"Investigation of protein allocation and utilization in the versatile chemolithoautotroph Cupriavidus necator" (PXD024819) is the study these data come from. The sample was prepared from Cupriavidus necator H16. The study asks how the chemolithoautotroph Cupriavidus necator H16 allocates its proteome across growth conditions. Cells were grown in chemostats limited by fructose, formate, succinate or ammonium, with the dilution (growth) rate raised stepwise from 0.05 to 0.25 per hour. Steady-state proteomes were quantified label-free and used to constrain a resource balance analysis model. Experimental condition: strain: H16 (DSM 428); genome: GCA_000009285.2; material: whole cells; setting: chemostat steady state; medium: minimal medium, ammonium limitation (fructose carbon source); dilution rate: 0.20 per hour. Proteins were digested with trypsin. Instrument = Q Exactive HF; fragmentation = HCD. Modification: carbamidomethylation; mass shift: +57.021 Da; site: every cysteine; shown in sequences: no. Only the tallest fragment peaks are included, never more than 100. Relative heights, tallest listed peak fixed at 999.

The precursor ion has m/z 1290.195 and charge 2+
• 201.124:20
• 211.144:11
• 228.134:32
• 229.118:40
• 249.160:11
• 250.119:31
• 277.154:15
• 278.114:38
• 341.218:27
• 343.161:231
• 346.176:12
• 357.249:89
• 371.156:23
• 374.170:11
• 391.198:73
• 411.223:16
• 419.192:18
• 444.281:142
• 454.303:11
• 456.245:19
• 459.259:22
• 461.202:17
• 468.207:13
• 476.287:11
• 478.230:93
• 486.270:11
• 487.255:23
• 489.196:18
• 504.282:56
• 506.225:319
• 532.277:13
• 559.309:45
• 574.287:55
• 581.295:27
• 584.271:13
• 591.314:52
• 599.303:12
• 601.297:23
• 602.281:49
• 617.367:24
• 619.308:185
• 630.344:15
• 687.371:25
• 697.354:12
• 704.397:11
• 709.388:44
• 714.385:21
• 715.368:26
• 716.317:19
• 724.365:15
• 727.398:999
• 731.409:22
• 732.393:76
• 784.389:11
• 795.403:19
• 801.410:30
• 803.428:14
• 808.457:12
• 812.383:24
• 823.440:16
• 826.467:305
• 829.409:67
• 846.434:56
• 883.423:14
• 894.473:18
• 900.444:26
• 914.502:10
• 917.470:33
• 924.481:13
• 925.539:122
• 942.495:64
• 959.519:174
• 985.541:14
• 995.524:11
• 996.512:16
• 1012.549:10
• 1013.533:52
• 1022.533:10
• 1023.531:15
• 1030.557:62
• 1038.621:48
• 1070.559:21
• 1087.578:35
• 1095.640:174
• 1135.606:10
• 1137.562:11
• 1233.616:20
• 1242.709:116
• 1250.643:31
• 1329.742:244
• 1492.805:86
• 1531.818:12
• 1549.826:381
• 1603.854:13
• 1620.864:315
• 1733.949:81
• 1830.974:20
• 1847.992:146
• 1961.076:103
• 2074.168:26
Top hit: DLNYIINLAGYSFGLVVPADSPIK [99%]
PTMs: none | Elemental formula: C121H187N27O35 | Matched intensity: 89% | Species: Cupriavidus necator | Measured neutral mass: 2578.375 Da
Fragment matches: 727.40 y(7), 1549.83 y(15), 506.23 b(4), 1620.86 y(16), 826.47 y(8), 1329.74 y(13), 343.16 b(3), 619.31 b(5), 959.52 b(8), 1095.64 y(11), 1847.99 y(18), 444.28 y(4), 925.54 y(9), 1242.71 y(12), 1961.08 y(19), 478.23 a(4), 357.25 y(3), 1492.81 y(14), 1733.95 y(17), 732.39 b(6), 391.20 internal-LNY, 829.41 b(7)-NH3, 942.50 b(8)-NH3, 1030.56 b(9), 504.28 internal-LNYI, 846.43 b(7), 1013.53 b(9)-NH3, 591.31 a(5), 602.28 b(5)-NH3, 1038.62 y(10), 559.31 y(5), 709.39 y(7)-H2O, 229.12 b(2), 278.11 internal-NY, 1087.58 b(10), 228.13 internal-LN, 250.12 internal-NY-CO, 1250.64 b(11), 341.22 internal-IIN, 581.30 internal-PADSPI, 715.37 b(6)-NH3, 2074.17 y(20), 371.16 internal-PADS, 601.30 b(5)-H2O, 1070.56 b(10)-NH3, 714.39 b(6)-H2O, 1233.62 b(11)-NH3, 201.12 a(2), 1830.97 y(18)-NH3, 489.20 b(4)-NH3, 630.34 y(6), 277.15 internal-YI, 468.21 internal-PADSP, 1531.82 y(15)-H2O, 808.46 y(8)-H2O, 454.30 internal-IINL, 704.40 a(6), 249.16 internal-YI-CO, 211.14 internal-PI, 1012.55 b(9)-H2O